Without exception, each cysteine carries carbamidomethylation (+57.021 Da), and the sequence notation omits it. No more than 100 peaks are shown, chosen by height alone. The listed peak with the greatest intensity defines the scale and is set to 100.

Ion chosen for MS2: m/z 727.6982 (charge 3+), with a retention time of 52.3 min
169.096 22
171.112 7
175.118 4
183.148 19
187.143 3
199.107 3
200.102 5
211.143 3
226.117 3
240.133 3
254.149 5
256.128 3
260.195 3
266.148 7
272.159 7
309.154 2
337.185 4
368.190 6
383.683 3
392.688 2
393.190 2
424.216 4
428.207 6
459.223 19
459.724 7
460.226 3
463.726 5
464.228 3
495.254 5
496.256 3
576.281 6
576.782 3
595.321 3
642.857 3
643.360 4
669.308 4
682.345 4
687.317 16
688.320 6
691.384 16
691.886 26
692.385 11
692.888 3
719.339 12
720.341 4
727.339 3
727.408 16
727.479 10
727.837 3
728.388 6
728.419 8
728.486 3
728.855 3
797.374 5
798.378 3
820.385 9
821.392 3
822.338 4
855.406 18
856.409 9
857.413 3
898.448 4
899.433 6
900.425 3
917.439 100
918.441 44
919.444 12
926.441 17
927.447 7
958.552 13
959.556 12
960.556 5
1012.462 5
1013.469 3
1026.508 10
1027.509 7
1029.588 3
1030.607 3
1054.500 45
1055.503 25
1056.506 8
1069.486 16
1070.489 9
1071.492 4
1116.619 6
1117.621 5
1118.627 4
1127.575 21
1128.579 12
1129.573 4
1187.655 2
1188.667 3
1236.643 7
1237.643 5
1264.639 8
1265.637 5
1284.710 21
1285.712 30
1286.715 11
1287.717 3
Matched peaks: {"175.118": "y1 +R", "719.339": "y8", "820.385": "y9 +T", "917.439": "y10 +P", "459.223": "y10^2", "1127.575": "y12 +PI", "687.317": "b5", "392.688": "b6^2 +P", "855.406": "b7 +A", "428.207": "b7^2", "926.441": "b8 +A", "463.726": "b8^2", "1054.500": "b9 +Q", "576.281": "b10^2 +P", "1264.639": "b11 +I", "899.433": "y10-H2O", "669.308": "b5-H2O", "383.683": "b6-H2O^2", "898.448": "a8", "1026.508": "a9", "1236.643": "a11", "171.112": "int(TP-CO)", "183.148": "int(PI-CO)", "199.107": "int(TP)", "200.102": "int(AQ)", "211.143": "int(PI)", "226.117": "int(QP)", "240.133": "int(PAA)", "256.128": "int(PTG)", "368.190": "int(PAAQ)", "393.190": "b6^2 isotope", "459.724": "y10^2 isotope", "460.226": "y10^2 2nd isotope", "464.228": "b8^2 isotope", "576.782": "b10^2 isotope", "688.320": "b5 isotope", "720.341": "y8 isotope", "821.392": "y9 isotope", "856.409": "b7 isotope", "857.413": "b7 2nd isotope", "918.441": "y10 isotope", "919.444": "y10 2nd isotope", "927.447": "b8 isotope", "1027.509": "a9 isotope", "1055.503": "b9 isotope", "1056.506": "b9 2nd isotope", "1128.579": "y12 isotope", "1129.573": "y12 2nd isotope", "1237.643": "a11 isotope", "1265.637": "b11 isotope"}
Interpretation: RWENTPAAQPIPTGSGSQAGR
Confidence in the match: 0.99
Calculated monoisotopic mass: 2180.0723 Da; Mass error: +0.2 ppm; Share of listed intensity explained: 60%; Cleavages seen: 10 of 20; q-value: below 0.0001; Protein's organism: Sparus aurata
Likely co-fragmented peptide: APPASAPVQTSVSLK, charge 2, m/z 726.91; its peaks: b2 169.096, y2 260.195, b3 266.148, b4 337.185, b5 424.216, b6 495.254, y9 958.552, y10 1029.588, y11 1116.619, y12 1187.655, y13 1284.710

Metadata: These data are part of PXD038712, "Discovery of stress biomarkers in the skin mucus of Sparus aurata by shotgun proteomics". The sample is from Sparus aurata. Sample details: material: skin mucus; treatment: hypoxia. Proteins were digested with trypsin. The instrument used was Q Exactive.